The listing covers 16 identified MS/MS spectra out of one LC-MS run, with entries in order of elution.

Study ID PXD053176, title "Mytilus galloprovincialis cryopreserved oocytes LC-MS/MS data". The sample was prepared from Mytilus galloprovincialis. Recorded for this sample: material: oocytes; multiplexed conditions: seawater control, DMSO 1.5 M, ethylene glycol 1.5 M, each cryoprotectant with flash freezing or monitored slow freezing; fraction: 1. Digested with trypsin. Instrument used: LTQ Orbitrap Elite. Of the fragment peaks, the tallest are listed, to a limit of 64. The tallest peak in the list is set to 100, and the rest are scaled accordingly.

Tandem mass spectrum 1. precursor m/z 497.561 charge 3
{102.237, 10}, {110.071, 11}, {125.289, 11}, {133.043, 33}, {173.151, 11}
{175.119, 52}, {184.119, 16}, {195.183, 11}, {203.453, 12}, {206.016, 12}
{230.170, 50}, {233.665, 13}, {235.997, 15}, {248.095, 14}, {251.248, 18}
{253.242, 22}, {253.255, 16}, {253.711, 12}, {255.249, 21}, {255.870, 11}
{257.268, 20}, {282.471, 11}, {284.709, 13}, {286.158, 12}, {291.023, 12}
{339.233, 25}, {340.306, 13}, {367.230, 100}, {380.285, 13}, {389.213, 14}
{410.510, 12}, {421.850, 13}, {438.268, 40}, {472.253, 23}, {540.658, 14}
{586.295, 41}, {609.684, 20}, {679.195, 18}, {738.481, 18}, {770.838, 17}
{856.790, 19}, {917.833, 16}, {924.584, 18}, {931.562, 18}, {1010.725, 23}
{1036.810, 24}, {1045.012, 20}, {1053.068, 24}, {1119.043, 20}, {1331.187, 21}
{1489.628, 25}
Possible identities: {"[+229.1629]-HAC[+57.0215]NENM[+15.9949]VDR": 0.90}
Ion assignments:
367.23: b1
175.12: y1
230.17: tag ion
586.30: y5-CH4SO
438.27: b2
133.04: C(cam) immonium
339.23: a1
472.25: y4-CH4SO
184.12: b1++
389.21: y3
110.07: H immonium

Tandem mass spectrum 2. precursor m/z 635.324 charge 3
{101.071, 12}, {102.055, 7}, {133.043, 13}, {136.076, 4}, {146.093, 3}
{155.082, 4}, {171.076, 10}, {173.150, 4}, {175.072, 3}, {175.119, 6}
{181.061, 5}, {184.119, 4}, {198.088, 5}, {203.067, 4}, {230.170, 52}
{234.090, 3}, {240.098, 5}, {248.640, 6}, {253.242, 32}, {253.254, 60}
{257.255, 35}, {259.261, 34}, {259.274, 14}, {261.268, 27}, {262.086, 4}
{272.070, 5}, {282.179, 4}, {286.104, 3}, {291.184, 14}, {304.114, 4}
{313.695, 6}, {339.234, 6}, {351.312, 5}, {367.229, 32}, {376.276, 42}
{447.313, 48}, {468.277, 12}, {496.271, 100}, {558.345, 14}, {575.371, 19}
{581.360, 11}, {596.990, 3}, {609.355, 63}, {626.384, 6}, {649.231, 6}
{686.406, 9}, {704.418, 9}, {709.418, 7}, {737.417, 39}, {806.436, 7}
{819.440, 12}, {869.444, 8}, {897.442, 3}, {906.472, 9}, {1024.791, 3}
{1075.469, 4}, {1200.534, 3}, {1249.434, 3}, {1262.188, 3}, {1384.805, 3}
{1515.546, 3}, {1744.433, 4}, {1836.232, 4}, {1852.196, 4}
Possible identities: {"[+229.1629]-HEIQC[+57.0215]TSDEQAK[+229.1629]": 0.99}
Ion assignments:
496.27: b2
609.36: b3
230.17: tag ion
447.31: y2
376.28: y1
737.42: b4
367.23: b1
575.37: y3
558.35: y3-NH3
133.04: C(cam) immonium
819.44: y5
468.28: a2
101.07: Q immonium
581.36: a3
906.47: y6
704.42: y4
686.41: y4-H2O
869.44: a5
709.42: a4
102.06: E immonium
339.23: a1
248.64: b2++
304.11: int. TSD
184.12: b1++
262.09: int. C[+57.0215]T
203.07: int. SD
897.44: b5
175.07: int. SD-CO
234.09: int. C[+57.0215]T-CO
286.10: int. TSD-H2O

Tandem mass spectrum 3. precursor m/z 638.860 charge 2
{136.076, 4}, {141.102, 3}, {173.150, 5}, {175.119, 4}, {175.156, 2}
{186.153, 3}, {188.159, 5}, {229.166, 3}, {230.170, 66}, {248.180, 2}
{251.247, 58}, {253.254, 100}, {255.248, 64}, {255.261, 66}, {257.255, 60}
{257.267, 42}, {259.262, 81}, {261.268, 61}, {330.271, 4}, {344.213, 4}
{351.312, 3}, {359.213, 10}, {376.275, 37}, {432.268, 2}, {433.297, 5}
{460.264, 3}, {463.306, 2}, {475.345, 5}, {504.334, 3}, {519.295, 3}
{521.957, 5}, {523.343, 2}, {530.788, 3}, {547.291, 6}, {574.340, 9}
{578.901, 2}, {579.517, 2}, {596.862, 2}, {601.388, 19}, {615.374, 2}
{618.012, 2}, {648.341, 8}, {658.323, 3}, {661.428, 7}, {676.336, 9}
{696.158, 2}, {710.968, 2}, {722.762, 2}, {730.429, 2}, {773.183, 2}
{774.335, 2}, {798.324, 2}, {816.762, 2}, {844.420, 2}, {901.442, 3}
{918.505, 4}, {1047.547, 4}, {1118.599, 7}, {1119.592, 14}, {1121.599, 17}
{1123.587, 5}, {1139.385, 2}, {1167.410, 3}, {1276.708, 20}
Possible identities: {"[+229.1629]-ETSEPAGK[+229.1629]": 0.90}
Ion assignments:
230.17: tag ion
376.28: y1
1276.71: parent
601.39: y4
359.21: b1
676.34: b4
648.34: a4
547.29: b3
433.30: y2
918.51: y7
460.26: b2
504.33: y3
901.44: b7
519.30: a3
658.32: b4-H2O
844.42: b6
730.43: y5
432.27: a2

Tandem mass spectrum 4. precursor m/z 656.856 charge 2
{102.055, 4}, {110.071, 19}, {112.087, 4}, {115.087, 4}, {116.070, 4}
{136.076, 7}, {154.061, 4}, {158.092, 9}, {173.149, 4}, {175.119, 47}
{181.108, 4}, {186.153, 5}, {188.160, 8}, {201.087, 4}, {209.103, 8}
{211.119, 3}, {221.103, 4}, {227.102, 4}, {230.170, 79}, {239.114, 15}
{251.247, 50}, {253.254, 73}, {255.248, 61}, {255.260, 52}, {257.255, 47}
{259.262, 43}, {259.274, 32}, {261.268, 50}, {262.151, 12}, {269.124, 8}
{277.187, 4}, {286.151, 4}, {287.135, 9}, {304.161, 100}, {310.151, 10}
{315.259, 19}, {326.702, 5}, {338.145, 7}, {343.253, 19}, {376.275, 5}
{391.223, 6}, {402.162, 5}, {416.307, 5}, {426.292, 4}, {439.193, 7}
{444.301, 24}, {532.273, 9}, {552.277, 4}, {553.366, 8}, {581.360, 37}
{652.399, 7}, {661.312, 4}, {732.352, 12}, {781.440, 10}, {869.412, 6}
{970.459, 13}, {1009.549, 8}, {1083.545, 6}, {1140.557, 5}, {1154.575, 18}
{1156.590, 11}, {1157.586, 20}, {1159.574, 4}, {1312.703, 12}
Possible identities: {"[+229.1629]-LTHAELDER": 0.99}
Ion assignments:
304.16: y2
230.17: tag ion
175.12: y1
581.36: b3
444.30: b2
110.07: H immonium
315.26: a1
343.25: b1
970.46: y8
1312.70: parent
732.35: y6
310.15: int. THA
781.44: b5
287.14: y2-NH3
158.09: y1-NH3
532.27: y4
553.37: a3
1009.55: b7
652.40: b4
338.15: int. HAE
439.19: int. THAE
869.41: y7
391.22: b5++
416.31: a2
326.70: b4++
402.16: y3-NH3
286.15: y2-H2O
102.06: E immonium
112.09: R-NH3 immonium
661.31: y5
426.29: b2-H2O

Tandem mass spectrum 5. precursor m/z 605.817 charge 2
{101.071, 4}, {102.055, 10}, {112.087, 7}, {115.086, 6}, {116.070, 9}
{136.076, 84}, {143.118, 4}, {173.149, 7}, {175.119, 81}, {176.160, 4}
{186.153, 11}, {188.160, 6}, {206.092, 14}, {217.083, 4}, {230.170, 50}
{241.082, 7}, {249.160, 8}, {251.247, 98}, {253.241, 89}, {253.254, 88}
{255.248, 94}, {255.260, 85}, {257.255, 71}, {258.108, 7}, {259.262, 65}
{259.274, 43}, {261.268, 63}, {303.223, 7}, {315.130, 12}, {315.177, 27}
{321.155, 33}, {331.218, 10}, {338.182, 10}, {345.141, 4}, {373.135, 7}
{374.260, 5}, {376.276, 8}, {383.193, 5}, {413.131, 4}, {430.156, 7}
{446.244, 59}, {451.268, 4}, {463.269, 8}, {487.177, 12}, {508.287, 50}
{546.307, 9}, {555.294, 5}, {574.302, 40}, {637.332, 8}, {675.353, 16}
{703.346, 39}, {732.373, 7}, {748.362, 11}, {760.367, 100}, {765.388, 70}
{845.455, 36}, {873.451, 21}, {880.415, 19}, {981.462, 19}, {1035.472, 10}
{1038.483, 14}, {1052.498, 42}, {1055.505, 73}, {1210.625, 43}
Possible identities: {"[+229.1629]-TDQEGLYR": 0.99}
Ion assignments:
760.37: b5
136.08: Y immonium
175.12: y1
765.39: y6
446.24: b2
230.17: tag ion
508.29: y4
1210.63: parent
574.30: b3
703.35: b4
845.46: a6
321.16: y2-NH3
873.45: b6
880.42: y7
675.35: a4
315.13: int. QEG
748.36: y6-NH3
102.06: E immonium
331.22: b1
338.18: y2
546.31: a3
637.33: y5
303.22: a1
430.16: int. DQEG
373.14: int. DQE
112.09: R-NH3 immonium
732.37: a5
383.19: y6++
451.27: y3
101.07: Q immonium

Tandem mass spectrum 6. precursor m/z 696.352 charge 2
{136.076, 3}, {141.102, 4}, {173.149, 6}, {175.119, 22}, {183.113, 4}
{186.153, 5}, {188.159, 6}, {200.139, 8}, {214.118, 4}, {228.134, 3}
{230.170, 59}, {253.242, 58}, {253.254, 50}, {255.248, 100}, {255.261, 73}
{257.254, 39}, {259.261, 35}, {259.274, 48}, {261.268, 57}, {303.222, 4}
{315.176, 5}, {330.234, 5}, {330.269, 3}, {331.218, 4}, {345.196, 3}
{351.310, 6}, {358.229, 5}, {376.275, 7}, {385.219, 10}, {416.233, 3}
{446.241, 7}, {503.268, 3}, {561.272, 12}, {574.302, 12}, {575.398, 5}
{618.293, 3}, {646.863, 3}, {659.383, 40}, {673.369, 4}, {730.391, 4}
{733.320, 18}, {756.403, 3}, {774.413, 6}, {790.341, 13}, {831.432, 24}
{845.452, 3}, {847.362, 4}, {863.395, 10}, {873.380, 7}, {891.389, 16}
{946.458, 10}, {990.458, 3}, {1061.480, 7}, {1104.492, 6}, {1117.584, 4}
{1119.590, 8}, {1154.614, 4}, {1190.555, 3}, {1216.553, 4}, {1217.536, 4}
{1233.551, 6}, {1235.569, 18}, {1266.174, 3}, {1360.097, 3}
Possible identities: {"[+229.1629]-TDDGDGTVNIR": 0.99}
Ion assignments:
230.17: tag ion
659.38: y6
831.43: y8
175.12: y1
733.32: b5
891.39: b7
790.34: b6
561.27: b3
863.40: a7
946.46: y9
385.22: y3-NH3
446.24: b2
873.38: b7-H2O
1061.48: y10
774.41: y7
1104.49: b9
303.22: a1
331.22: b1
618.29: b4
756.40: y7-H2O
990.46: b8

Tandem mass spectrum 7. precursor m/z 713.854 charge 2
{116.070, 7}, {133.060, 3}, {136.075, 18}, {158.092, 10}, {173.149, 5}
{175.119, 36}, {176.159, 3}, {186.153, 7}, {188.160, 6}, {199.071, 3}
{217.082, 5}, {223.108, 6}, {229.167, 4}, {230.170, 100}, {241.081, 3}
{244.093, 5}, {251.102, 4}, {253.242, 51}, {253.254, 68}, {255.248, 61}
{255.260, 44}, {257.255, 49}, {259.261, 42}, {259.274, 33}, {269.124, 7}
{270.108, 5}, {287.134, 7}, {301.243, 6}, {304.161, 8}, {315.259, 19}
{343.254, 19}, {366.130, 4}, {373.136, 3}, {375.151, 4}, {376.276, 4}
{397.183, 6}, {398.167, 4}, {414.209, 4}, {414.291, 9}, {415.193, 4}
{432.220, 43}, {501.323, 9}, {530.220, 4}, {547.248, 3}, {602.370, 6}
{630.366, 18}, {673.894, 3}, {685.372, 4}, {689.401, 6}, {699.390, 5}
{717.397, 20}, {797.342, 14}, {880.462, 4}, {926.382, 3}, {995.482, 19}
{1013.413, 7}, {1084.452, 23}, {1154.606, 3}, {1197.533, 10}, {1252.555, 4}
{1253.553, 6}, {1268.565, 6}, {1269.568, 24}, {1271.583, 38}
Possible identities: {"[+229.1629]-IASESYDQER": 0.99}
Ion assignments:
230.17: tag ion
432.22: y3
175.12: y1
1084.45: y9
717.40: b5
995.48: b7
343.25: b1
315.26: a1
630.37: b4
136.08: Y immonium
797.34: y6
158.09: y1-NH3
501.32: b3
414.29: b2
304.16: y2
1013.41: y8
287.13: y2-NH3
689.40: a5
602.37: a4
699.39: b5-H2O
880.46: b6
375.15: int. ASES
366.13: int. SYD
415.19: y3-NH3
530.22: y4-NH3
414.21: y3-H2O
373.14: int. DQE
926.38: y7
547.25: y4

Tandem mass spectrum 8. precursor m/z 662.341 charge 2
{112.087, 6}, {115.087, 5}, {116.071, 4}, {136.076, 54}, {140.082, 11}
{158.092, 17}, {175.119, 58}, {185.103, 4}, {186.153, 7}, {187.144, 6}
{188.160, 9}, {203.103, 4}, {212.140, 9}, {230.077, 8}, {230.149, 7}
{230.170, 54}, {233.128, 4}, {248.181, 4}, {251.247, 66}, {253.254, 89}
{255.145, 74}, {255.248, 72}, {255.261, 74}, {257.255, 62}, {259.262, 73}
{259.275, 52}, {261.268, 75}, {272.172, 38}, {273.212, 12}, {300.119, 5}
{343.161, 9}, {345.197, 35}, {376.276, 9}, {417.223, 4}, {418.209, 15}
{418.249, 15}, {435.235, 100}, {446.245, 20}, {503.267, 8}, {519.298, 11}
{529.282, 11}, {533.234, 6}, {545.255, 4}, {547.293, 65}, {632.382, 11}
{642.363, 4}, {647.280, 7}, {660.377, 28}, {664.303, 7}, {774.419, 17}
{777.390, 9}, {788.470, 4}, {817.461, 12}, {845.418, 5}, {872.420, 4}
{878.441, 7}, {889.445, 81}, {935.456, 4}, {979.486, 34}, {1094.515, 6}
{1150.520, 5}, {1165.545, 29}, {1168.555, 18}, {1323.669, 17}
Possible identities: {"[+229.1629]-DTTINDYPR": 0.99}
Ion assignments:
435.24: y3
889.45: b6
255.15: y2-NH3
547.29: b3
175.12: y1
230.17: tag ion
136.08: Y immonium
272.17: y2
345.20: b1
979.49: y8
660.38: b4
446.25: b2
158.09: y1-NH3
774.42: b5
1323.67: parent
418.21: y3-NH3
418.25: a2
632.38: a4
529.28: b3-H2O
519.30: a3
343.16: int. IND
777.39: y6
230.08: int. ND
647.28: y5-NH3
664.30: y5
878.44: y7
533.23: y4-NH3
112.09: R-NH3 immonium
642.36: b4-H2O
203.10: int. TT
417.22: y3-H2O
872.42: b6-NH3

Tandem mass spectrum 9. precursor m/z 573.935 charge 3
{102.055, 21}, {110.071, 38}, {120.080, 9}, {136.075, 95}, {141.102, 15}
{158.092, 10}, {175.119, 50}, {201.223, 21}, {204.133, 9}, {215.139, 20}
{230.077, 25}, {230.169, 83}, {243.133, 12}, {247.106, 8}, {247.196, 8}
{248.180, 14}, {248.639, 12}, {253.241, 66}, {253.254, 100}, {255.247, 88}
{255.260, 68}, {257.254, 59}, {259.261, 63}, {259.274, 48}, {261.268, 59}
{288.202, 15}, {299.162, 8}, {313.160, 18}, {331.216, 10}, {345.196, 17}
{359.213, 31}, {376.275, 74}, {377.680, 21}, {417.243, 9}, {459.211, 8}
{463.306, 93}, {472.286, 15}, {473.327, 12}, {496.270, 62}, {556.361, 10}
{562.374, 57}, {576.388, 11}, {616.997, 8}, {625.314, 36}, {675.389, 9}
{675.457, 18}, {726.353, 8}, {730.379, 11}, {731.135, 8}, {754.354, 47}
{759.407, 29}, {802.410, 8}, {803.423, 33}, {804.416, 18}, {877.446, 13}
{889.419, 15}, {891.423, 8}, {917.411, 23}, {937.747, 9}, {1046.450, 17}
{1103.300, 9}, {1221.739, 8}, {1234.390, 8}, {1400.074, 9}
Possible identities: {"[+229.1629]-EHEETFDSNNIR": 0.98}
Ion assignments:
230.17: tag ion
496.27: b2
175.12: y1
754.35: b4
110.07: H immonium
625.31: b3
359.21: b1
102.06: E immonium
377.68: b4++
313.16: b3++
288.20: y2
248.64: b2++
331.22: a1
158.09: y1-NH3
120.08: F immonium

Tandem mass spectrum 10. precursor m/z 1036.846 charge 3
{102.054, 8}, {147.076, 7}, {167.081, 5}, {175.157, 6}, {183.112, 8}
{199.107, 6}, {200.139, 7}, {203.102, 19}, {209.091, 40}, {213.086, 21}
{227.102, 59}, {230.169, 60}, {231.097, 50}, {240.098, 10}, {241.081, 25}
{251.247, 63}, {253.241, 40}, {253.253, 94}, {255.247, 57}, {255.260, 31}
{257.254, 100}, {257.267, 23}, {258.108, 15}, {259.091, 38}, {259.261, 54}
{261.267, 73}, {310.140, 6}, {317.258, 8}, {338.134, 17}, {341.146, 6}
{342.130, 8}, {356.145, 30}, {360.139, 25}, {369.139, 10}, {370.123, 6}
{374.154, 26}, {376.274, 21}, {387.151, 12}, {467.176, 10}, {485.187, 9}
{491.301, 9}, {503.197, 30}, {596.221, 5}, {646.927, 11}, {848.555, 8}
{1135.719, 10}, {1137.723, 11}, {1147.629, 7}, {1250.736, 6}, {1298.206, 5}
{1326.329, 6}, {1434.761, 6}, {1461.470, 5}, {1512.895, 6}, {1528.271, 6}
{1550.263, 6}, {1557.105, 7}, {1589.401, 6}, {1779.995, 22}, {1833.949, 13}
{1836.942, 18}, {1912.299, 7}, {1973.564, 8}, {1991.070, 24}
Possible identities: {"[+42.0106]-TTEEEQVEEPDQEDDSK[+229.1629]K[+229.1629]DK[+229.1629]": 0.90}
Ion assignments:
230.17: tag ion
227.10: b2-H2O
503.20: b4
356.15: b3-H2O
374.15: b3
1780.00: y9
376.27: y1
646.93: y5++
491.30: y2
485.19: b4-H2O
848.56: y3
102.05: E immonium

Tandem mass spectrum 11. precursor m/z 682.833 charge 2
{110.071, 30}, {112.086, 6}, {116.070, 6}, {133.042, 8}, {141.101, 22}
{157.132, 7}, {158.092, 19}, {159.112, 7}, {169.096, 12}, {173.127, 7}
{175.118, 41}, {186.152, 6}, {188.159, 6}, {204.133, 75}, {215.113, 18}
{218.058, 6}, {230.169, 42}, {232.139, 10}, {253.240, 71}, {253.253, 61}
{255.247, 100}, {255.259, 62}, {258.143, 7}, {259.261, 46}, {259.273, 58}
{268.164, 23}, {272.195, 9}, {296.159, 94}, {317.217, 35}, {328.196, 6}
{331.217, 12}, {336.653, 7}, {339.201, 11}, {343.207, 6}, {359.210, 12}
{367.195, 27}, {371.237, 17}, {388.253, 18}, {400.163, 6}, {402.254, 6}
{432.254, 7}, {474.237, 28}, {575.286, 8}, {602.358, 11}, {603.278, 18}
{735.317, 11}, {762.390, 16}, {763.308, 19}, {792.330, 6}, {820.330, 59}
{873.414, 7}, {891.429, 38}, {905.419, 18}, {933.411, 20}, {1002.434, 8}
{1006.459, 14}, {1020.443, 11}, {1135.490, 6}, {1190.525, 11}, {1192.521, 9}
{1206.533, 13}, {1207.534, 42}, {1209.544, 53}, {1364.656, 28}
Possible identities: {"[+229.1629]-EDEC[+57.0215]GLSLGR": 0.99}
Ion assignments:
820.33: b5
230.17: tag ion
175.12: y1
891.43: y8
474.24: b2
1364.66: parent
933.41: b6
158.09: y1-NH3
763.31: b4
905.42: a6
215.11: y2-NH3
603.28: b3
762.39: y7
1006.46: y9
359.21: b1
331.22: a1
1020.44: b7
602.36: y6
735.32: a4
232.14: y2
133.04: C(cam) immonium
575.29: a3
1002.43: b7-H2O
432.25: y4
873.41: y8-H2O
258.14: int. GLS
328.20: y3-NH3
792.33: a5
112.09: R-NH3 immonium

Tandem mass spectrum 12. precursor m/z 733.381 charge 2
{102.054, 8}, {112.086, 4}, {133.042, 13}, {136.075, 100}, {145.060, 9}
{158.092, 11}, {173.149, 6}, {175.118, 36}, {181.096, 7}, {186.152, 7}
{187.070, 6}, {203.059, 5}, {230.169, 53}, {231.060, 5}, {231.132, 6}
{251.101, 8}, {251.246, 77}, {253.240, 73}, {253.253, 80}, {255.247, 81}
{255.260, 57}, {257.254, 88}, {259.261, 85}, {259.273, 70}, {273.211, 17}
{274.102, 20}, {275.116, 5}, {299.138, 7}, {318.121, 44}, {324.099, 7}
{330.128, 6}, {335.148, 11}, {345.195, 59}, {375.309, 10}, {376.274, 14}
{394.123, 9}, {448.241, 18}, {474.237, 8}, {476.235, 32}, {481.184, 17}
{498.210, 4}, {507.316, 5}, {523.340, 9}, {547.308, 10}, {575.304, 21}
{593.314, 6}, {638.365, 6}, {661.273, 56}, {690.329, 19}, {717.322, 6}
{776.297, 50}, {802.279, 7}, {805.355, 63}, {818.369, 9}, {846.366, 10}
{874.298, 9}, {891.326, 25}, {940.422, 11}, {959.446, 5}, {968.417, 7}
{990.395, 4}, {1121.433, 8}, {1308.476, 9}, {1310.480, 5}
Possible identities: {"[+229.1629]-DEENELMK[+229.1629]": 0.90}
Ion assignments:
345.20: b1
230.17: tag ion
376.27: y1
846.37: b5
818.37: a5
102.05: E immonium
474.24: b2
717.32: b4
507.32: y2
959.45: b6

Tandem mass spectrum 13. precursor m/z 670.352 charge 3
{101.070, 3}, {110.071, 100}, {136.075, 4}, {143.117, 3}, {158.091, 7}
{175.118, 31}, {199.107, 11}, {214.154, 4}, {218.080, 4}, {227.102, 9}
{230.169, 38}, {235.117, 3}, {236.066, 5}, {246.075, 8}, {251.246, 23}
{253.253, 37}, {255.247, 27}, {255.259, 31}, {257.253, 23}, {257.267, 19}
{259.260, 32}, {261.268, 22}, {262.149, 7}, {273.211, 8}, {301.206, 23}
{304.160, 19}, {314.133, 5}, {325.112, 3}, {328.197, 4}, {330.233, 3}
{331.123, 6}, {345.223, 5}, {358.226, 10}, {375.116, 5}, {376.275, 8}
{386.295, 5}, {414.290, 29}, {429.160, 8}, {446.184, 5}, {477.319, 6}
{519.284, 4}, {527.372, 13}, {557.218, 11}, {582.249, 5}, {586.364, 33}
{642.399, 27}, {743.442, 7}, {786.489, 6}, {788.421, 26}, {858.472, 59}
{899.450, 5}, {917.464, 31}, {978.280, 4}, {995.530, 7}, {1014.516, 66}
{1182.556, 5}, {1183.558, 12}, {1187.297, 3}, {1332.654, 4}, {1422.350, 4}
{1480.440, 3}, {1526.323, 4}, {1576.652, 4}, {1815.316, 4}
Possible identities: {"[+229.1629]-ALIDTDHPESDQIAVR": 0.99}
Ion assignments:
110.07: H immonium
1014.52: y9
858.47: b6
230.17: tag ion
586.36: y5
175.12: y1
917.46: y8
414.29: b2
642.40: b4
788.42: y7
301.21: b1
527.37: b3
199.11: int. PE-CO
557.22: int. PESDQ
227.10: int. PE
273.21: a1
429.16: int. PESD
743.44: b5
158.09: y1-NH3
995.53: b7
331.12: int. SDQ
386.30: a2
345.22: y3
899.45: y8-H2O
314.13: int. PES
328.20: y3-NH3
235.12: int. HP
101.07: Q immonium

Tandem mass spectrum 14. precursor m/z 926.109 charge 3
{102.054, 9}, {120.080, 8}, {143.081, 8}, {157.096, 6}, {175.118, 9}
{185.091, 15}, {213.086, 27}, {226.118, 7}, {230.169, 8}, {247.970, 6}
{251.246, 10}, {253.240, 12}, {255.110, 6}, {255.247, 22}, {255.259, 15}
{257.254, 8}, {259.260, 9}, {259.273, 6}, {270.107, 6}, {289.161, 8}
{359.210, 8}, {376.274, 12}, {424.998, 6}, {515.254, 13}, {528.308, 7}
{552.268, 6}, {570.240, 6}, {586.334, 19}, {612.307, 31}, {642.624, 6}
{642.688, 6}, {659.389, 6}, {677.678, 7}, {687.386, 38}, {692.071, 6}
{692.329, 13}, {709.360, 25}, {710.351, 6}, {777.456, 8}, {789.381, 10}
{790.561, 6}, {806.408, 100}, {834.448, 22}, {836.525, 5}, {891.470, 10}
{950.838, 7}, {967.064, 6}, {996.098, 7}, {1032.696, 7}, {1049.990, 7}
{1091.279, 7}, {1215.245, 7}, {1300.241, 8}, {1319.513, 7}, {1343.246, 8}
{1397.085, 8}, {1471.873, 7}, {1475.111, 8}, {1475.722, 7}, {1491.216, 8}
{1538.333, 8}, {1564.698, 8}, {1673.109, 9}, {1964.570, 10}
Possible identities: {"[+229.1629]-ELNTFGPDGGPSPDLEDPPPPENR": 0.90}
Ion assignments:
806.41: y7
687.39: b4
612.31: y5
213.09: int. PD
709.36: y6
834.45: b5
586.33: b3
185.09: int. PS
515.25: y4
692.33: y6-NH3
891.47: b6
789.38: y7-NH3
175.12: y1
102.05: E immonium
289.16: y2
120.08: F immonium
230.17: tag ion
359.21: b1
157.10: int. PS-CO
270.11: int. GPD
659.39: a4
570.24: int. PDLED

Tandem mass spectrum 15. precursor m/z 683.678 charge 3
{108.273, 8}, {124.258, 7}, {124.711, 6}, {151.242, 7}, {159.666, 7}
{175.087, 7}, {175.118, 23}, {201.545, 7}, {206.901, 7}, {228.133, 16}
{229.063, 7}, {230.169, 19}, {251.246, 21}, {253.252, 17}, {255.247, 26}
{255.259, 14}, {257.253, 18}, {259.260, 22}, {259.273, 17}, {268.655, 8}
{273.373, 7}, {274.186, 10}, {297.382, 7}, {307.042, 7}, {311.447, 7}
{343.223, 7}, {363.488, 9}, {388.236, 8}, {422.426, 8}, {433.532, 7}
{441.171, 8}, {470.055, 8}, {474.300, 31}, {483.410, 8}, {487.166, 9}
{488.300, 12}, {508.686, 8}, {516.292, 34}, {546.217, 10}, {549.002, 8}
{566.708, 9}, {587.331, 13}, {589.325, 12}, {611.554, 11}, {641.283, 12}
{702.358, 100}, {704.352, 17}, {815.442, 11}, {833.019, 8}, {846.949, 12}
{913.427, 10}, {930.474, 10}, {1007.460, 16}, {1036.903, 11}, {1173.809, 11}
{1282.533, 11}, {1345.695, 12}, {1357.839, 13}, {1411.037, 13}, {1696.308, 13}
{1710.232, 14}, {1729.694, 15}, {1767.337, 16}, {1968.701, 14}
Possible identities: {"[+229.1629]-SAQADLNLSTDDDLSVR": 0.99}
Ion assignments:
702.36: b5
516.29: b3
474.30: y4
175.12: y1
230.17: tag ion
704.35: y6
1007.46: y9
587.33: b4
589.33: y5
488.30: a3
815.44: b6
274.19: y2
388.24: b2

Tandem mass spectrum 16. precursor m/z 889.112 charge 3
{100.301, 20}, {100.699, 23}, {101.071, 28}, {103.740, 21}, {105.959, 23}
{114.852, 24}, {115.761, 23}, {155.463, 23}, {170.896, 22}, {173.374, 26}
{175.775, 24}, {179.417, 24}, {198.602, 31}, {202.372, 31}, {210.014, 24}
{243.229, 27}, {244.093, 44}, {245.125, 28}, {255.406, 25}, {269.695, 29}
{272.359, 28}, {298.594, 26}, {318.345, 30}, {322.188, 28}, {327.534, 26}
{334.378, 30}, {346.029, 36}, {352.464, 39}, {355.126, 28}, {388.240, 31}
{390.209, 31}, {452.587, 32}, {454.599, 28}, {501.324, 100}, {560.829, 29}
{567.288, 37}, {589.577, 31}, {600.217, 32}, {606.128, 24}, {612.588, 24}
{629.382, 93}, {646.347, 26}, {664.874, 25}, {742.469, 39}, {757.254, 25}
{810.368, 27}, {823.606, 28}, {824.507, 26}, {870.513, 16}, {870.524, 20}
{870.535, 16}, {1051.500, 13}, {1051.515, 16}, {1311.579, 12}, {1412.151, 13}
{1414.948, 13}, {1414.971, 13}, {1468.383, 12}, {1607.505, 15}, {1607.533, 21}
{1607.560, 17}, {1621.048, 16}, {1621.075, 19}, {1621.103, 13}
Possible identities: {"[+229.1629]-ASIQLQDEEIEEIQNETGFSR": 0.90}
Ion assignments:
501.32: b3
629.38: b4
742.47: b5
567.29: y5
388.24: b2
245.13: y2-NH3
101.07: Q immonium
810.37: y7
870.52: b6
1051.52: y9